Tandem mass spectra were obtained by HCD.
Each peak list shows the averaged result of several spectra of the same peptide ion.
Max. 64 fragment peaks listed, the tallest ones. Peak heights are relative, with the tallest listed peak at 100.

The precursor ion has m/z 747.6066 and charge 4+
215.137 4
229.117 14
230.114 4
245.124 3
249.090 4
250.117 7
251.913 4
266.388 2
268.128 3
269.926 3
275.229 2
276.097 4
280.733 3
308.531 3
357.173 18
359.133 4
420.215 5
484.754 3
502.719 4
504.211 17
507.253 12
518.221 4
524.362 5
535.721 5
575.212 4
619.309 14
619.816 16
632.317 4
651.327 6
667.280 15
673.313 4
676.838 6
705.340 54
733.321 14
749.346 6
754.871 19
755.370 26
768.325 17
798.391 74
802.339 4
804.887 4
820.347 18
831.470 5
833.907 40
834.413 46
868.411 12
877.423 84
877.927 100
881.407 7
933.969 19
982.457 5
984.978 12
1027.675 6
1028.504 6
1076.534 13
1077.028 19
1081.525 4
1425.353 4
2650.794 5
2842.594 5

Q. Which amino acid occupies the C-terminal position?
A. It is arginine (R).

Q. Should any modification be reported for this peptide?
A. Yes, specifically oxidation on M4, oxidation on P8 and carbamidomethylation on C23.

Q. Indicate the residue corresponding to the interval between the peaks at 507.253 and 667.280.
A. Spacing 160.027 -> cysteine (C) with carbamidomethylation, residue mass 160.031.

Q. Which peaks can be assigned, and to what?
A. 215.14: internal TL, 229.12: b2, 230.11: internal TQ, 245.12: y2-NH3, 249.09: internal M(+15.99)T, 276.10: internal QM(+15.99), 357.17: b3, 420.22: y4, 504.21: b4, 507.25: y5, 619.31: y11++, 619.82: y11++ isotope, 667.28: y6, 676.84: y12++, 705.34: y13++, 733.32: b6, 754.87: y14++, 755.37: y14++ isotope, 768.33: y7, 798.39: y15++, 802.34: b7-H2O, 820.35: b7, 833.91: y16++, 834.41: y16++ isotope, 868.41: y17-H2O++, 877.42: y17++, 877.93: y17++ isotope, 881.41: y8, 933.97: y18++, 982.46: y9, 1081.53: y10

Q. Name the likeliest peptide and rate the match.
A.
1. DIQM(+15.99)TQSP(+15.99)STLSASVGDRVTITC(+57.02)SASSR, very strong